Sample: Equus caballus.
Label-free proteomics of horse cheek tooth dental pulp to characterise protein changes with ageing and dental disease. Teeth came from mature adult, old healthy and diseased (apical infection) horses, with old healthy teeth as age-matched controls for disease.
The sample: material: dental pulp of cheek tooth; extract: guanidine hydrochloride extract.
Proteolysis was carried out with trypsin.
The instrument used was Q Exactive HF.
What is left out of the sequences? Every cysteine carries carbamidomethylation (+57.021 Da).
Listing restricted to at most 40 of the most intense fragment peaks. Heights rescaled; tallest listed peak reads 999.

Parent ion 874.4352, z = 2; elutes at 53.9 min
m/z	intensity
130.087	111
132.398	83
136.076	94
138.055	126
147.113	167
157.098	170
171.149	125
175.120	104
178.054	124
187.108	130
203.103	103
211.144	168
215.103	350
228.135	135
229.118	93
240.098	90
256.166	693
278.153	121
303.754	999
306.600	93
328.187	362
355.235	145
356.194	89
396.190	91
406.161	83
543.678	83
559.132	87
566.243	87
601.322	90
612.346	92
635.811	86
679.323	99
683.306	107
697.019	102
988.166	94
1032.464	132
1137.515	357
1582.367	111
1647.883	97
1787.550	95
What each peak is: y1 +K at 147.113 | y2 +M at 278.153 | y5 +FEE at 683.306 | y9 at 1137.515 | b2 +GV at 157.098 | b3 +V at 256.166 | b4 +V at 355.235 | y1-NH3 at 130.087 | int(VQQ) at 356.194 | int(EEF) at 406.161
Likeliest peptide: GVVVQQPVEEFEEMK (prob. 99%)
Mods: none; Intensity explained: 31%; Bonds covered: 7 of 14; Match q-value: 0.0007; From protein: Retinoic acid induced 14 (RAI14, F6TNI0); Species: Equus caballus